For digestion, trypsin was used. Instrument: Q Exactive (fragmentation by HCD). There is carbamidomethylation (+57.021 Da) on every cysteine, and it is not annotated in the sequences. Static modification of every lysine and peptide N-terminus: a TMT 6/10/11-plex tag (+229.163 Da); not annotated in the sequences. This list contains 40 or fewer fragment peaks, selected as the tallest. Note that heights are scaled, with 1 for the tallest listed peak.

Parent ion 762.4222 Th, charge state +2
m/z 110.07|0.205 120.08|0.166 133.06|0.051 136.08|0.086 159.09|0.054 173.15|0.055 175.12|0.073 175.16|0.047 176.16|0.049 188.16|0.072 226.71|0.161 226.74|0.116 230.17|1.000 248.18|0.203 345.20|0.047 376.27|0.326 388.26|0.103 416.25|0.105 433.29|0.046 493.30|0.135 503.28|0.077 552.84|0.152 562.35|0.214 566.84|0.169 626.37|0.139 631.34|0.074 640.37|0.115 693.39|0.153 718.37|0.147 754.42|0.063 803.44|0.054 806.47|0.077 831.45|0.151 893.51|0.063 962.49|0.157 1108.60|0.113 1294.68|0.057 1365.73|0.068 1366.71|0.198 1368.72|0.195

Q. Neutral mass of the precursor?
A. Multiplying (m/z − 1.00728) by 2 gives a neutral mass of 1522.830 Da.

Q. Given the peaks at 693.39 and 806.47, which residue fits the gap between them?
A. The match is leucine or isoleucine (L/I): gap 113.08, residue mass 113.08.

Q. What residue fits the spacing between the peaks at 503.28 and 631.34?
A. It works out to 128.06, which fits glutamine (Q) (residue mass 128.06).

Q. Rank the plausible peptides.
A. WSQSLMWK - 0.99

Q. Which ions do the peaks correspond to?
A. 159.09: Imm-W | 230.17: intact tag | 376.27: y1 | 388.26: a1 | 416.25: b1 | 503.28: b2 | 562.35: y2 | 631.34: b3 | 693.39: y3 | 718.37: b4 | 806.47: y4 | 831.45: b5 | 893.51: y5 | 962.49: b6 | 1108.60: y7

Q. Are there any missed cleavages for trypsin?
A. No site was missed.